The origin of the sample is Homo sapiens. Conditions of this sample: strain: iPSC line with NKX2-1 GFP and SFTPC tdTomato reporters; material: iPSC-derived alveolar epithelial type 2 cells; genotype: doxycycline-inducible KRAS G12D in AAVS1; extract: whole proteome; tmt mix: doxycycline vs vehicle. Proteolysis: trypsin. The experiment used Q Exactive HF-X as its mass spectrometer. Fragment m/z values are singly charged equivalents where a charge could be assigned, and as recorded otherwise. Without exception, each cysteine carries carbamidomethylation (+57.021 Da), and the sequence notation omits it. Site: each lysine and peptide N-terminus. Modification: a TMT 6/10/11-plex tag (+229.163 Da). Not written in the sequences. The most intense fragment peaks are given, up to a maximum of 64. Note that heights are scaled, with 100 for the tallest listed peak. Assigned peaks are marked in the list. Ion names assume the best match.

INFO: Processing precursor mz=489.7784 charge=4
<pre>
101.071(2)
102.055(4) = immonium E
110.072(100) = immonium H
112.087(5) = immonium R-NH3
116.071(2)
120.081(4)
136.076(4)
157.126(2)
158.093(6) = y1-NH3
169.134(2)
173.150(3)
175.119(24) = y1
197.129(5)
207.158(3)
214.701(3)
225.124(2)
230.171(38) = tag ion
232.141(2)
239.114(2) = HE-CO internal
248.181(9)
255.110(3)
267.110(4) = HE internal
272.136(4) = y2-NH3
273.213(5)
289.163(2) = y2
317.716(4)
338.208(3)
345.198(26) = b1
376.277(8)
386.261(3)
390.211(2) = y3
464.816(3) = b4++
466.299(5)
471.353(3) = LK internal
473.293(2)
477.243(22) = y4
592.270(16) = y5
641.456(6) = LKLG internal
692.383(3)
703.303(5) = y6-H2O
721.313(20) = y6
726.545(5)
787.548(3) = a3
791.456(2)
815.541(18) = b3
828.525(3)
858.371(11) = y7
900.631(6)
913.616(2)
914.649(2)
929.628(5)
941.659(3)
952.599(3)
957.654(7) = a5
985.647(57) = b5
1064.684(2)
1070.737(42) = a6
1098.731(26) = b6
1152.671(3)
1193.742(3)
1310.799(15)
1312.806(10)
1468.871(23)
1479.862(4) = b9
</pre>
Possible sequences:
* N(+0.98)LKLGIHEDSTNR	99%
Precursor error: +0.2 ppm
Protein match: Heat shock protein HSP 90-beta (HSP90AB1, P08238)
Observed mass: 1955.084 Da